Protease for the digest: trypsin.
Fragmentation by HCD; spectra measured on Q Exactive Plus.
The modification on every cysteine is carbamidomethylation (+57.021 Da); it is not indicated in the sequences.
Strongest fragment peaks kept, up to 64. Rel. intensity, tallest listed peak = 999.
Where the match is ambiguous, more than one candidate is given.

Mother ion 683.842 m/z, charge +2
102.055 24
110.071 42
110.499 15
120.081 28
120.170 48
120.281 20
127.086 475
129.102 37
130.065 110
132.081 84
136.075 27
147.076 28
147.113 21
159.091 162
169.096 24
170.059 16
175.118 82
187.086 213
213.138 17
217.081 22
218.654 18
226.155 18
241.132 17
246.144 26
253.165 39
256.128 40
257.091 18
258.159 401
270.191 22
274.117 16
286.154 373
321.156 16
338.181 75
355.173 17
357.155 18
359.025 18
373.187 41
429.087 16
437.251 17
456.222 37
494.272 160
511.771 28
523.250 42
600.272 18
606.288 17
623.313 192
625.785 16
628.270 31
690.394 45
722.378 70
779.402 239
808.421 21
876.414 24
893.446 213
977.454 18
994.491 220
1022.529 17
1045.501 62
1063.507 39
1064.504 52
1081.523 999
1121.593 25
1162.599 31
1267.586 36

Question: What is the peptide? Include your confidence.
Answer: VWSTNGVEGVYR - 0.99

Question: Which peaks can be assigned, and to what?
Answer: 175.118 (y1 +R); 338.181 (y2 +Y); 437.251 (y3 +V); 494.272 (y4 +G); 623.313 (y5 +E); 722.378 (y6 +V); 779.402 (y7 +G); 893.446 (y8 +N); 994.491 (y9 +T); 1081.523 (y10 +S); 286.154 (b2 +VW); 373.187 (b3 +S); 321.156 (y2-NH3); 606.288 (y5-NH3); 876.414 (y8-NH3); 1063.507 (y10-H2O); 1064.504 (y10-NH3); 355.173 (b3-H2O); 456.222 (b4-H2O); 628.270 (b6-NH3); 258.159 (a2); 274.117 (internal WS); 102.055 (Imm-E); 136.075 (Imm-Y); 159.091 (Imm-W)

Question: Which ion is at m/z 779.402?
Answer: The signal at m/z 779.402 is annotated y7: the last 7 residues (GVEGVYR), charge 1+.